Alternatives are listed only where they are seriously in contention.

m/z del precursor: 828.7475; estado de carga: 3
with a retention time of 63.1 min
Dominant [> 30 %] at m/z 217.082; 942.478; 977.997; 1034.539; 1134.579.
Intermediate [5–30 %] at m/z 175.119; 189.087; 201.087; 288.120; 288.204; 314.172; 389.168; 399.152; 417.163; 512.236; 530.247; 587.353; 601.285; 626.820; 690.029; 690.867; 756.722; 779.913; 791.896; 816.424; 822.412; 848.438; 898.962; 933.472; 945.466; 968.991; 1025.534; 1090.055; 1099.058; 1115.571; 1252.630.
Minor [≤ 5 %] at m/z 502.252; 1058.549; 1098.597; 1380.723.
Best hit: SEAELASTLSDKHGLENDVAELR 0.99
Modifications: none; Formula: C103H170N30O41; Monoisotopic mass: 2483.2140 Da; Explained intensity: 96%; Bonds covered: 17 of 22; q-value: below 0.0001; Measured neutral mass: 2483.221 Da; Residues whose order the peaks leave open: S1-E2, S10-D11, N17-D18, V19-E21
Annotated peaks: 977.997 -> y18++, 942.478 -> y17++, 1034.539 -> y19++, 1134.579 -> y21++, 217.082 -> b2, 417.163 -> b4, 1115.571 -> y10, 288.120 -> b3, 1252.630 -> y11, 898.962 -> y16++, 1099.058 -> y20++, 791.896 -> y14++, 848.438 -> y15++, 189.087 -> a2, 690.867 -> y12++, 756.722 -> y21+++, 201.087 -> int. EA, 288.204 -> y2, 587.353 -> y5, 945.466 -> y8, 968.991 -> y18-H2O++, 314.172 -> int. AEL, 626.820 -> y11++, 530.247 -> b5, 816.424 -> y7, 399.152 -> b4-H2O, 512.236 -> b5-H2O, 933.472 -> y17-H2O++, 175.119 -> y1, 389.168 -> a4, 601.285 -> b6, 1090.055 -> y20-H2O++, 1025.534 -> y19-H2O++, 502.252 -> a5, 1058.549 -> y9, 1380.723 -> y12

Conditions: organism=Cricetulus griseus. The digest was prepared with trypsin. Setup: Orbitrap Eclipse, HCD.